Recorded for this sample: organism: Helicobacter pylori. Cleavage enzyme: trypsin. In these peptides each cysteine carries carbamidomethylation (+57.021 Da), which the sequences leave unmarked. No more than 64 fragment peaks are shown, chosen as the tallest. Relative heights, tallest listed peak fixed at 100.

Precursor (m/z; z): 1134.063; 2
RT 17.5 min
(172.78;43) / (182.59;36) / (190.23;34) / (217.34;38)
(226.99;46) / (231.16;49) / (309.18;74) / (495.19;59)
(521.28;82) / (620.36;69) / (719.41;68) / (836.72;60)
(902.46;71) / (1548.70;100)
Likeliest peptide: IAHQAVVVNVGASWCPDCRK - tentative
Neutral mass: 2266.111 Da
Matched peaks: 1548.70 = y13; 521.28 = b5; 620.36 = b6; 719.41 = b7